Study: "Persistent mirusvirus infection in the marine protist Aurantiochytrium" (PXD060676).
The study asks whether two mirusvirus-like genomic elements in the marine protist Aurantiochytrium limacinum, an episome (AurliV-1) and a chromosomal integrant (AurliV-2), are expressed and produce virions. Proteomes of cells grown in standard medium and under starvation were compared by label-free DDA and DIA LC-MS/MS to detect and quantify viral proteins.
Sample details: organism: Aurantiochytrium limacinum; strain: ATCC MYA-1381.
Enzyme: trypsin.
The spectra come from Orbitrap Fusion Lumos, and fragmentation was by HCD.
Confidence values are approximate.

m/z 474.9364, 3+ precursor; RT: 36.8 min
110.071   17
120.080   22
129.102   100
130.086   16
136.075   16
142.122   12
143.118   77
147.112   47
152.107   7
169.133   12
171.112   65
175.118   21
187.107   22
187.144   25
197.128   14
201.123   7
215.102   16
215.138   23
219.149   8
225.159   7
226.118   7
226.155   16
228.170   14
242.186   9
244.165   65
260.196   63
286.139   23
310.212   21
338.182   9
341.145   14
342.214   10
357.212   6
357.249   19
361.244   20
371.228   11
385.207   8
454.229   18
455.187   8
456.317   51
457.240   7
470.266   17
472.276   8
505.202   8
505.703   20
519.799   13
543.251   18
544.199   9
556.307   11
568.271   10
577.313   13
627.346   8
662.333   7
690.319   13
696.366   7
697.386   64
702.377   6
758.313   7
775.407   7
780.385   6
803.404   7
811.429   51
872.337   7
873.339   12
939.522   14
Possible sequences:
  VAVDVKNPQDLPK, probability 0.99
PTMs: none | Formula: C63H107N17O20 | Calculated monoisotopic mass: 1421.7878 Da | Bond coverage: 10 of 12 | Observed mass: 1421.787 Da | Order taken from the database: V1-A2, P8-Q9
Peaks accounted for: 129.102 y1-H2O, 130.086 y1-NH3, 143.118 a2, 147.112 y1, 171.112 b2, 226.155 y2-H2O, 242.186 a3, 244.165 y2, 286.139 int(AVD), 341.145 int(PQD), 342.214 int(VKN), 357.212 a4, 357.249 y3, 385.207 b4, 454.229 int(PQDL), 455.187 int(NPQD), 457.240 int(DVKN), 470.266 y8^2, 472.276 y4, 519.799 y9^2, 577.313 y10^2, 697.386 y6, 811.429 y7, 939.522 y8